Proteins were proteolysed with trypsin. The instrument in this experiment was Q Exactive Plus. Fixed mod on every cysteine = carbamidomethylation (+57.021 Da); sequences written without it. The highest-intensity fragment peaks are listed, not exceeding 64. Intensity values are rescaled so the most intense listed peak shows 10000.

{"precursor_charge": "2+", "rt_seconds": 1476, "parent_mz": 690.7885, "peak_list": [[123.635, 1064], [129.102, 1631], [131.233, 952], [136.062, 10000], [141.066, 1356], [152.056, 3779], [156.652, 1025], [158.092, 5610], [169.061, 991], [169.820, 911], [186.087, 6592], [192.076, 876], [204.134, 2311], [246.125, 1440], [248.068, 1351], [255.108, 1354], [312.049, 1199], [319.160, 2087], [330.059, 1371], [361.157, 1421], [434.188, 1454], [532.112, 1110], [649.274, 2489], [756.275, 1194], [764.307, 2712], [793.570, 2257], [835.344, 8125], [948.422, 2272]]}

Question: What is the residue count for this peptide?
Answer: 13 amino acid residues.

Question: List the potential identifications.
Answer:
1. NASCLADSQDN[Deamidated]GK (99%)

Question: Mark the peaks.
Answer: 835.344 = y8, 186.087 = b2, 158.092 = a2, 764.307 = y7, 649.274 = y6, 204.134 = y2, 948.422 = y9, 319.160 = y3, 129.102 = y1-H2O, 434.188 = y4, 255.108 = b3-H2O, 248.068 = SC internal, 169.061 = b2-NH3

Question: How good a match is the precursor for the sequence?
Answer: With a calculated m/z of 690.7884, the error comes to +0.1 ppm.

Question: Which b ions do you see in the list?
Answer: b2.

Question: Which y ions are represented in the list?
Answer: y2, y3, y4, y6, y7, y8 and y9.